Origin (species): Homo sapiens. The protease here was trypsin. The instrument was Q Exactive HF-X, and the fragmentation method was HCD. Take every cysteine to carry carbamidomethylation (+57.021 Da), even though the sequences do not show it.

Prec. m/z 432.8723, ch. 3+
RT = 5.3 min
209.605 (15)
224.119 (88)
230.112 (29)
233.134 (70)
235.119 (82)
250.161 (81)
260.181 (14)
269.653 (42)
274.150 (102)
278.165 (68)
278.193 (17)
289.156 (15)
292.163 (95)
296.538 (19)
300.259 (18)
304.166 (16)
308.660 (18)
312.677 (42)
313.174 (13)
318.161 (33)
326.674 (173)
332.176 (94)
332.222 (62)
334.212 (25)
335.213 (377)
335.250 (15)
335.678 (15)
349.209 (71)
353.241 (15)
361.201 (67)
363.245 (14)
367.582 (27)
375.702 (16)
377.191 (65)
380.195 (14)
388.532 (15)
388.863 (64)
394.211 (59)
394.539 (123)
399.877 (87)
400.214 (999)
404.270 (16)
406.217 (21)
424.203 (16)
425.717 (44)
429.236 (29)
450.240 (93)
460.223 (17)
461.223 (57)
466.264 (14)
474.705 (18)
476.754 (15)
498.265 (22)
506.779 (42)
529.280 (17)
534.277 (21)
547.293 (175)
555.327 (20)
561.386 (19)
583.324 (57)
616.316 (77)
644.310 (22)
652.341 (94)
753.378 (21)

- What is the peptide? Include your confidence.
  1. WR[Label:13C(6)]PHS[Phospho]PDGPR[Label:13C(6)] (confidence 0.99)

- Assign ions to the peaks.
  235.119 [int(PH)] | 260.181 [y2-H2O] | 274.150 [y5++] | 278.193 [y2] | 292.163 [b4++] | 308.660 [y6-H3PO4++] | 326.674 [b5-H3PO4++] | 335.213 [y3] | 349.209 [b2] | 377.191 [y7-H3PO4++] | 400.214 [prec-H3PO4+++] | 425.717 [y8-H3PO4++] | 429.236 [b3-NH3] | 450.240 [y4] | 461.223 [b8-H3PO4++] | 474.705 [y8++] | 506.779 [y9-H3PO4++] | 529.280 [y5-H2O] | 547.293 [y5] | 555.327 [a4] | 583.324 [b4] | 616.316 [y6-H3PO4] | 652.341 [b5-H3PO4] | 753.378 [y7-H3PO4]

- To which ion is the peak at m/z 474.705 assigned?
  The ion y8++ gives the peak at m/z 474.705; it corresponds to the last 8 residues (PHSPDGPR), charge 2+.

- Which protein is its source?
  GRB10-interacting GYF protein 2 (GIGYF2, Q6Y7W6), residues 232 to 241.